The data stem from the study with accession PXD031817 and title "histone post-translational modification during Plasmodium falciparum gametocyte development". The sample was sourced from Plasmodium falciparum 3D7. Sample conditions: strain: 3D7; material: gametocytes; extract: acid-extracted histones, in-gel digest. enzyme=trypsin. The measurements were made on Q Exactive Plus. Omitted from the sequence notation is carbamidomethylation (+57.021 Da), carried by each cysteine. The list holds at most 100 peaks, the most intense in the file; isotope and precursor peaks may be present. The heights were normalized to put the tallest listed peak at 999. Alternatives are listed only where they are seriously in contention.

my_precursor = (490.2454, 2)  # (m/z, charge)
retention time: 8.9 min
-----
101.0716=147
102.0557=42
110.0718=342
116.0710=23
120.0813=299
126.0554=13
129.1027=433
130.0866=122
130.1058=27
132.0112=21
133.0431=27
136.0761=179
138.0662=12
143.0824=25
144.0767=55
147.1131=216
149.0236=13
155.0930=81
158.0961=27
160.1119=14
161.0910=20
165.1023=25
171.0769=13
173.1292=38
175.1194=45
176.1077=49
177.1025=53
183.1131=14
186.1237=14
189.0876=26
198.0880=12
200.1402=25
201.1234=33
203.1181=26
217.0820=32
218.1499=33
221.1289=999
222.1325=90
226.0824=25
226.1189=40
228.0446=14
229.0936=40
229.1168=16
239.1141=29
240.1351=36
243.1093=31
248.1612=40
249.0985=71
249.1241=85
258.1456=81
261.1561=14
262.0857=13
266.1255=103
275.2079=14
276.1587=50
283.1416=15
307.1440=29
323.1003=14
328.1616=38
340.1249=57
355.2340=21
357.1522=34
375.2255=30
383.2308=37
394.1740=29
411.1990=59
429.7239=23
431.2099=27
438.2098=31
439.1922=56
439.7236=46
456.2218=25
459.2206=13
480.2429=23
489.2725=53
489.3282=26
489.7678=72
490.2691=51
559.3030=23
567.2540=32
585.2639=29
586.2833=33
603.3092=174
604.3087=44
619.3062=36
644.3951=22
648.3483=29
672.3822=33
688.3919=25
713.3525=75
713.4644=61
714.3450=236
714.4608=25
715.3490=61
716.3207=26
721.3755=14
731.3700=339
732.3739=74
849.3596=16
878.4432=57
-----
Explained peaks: 147.1131 is y(1) +K; 276.1587 is y(2) +E; 375.2255 is y(3) +V; 603.3092 is y(5) +NN; 731.3700 is y(6) +Q; 878.4432 is y(7) +F; 439.7236 is y(7)++; 249.1241 is b(2) +TF; 129.1027 is y(1)-H2O; 130.0866 is y(1)-NH3; 258.1456 is y(2)-H2O; 586.2833 is y(5)-NH3; 714.3450 is y(6)-NH3; 431.2099 is y(7)-NH3++; 221.1289 is a(2); 201.1234 is int. VE-CO; 229.0936 is int. NN; 229.1168 is int. VE; 243.1093 is int. QN; 328.1616 is int. NNV; 357.1522 is int. QNN; 456.2218 is int. QNNV; 101.0716 is imm(Q); 102.0557 is imm(E); 120.0813 is imm(F); 130.1058 is y(1)-H2O isotope; 222.1325 is a(2) isotope; 604.3087 is y(5) isotope; 715.3490 is y(6)-NH3 isotope; 732.3739 is y(6) isotope
Leading candidate: TFQNNVEK [almost certain, 99%]
Mods: none; Calculated monoisotopic mass: 978.4771 Da; Backbone bonds with an ion: 6 of 7; Source protein: Eukaryotic translation initiation factor 3 subunit C (PF3D7_1206200, Q8I5Y3); Location: 122-129; Protein's organism: Plasmodium falciparum; Neutral mass: 978.476 Da; Residues whose order the peaks leave open: none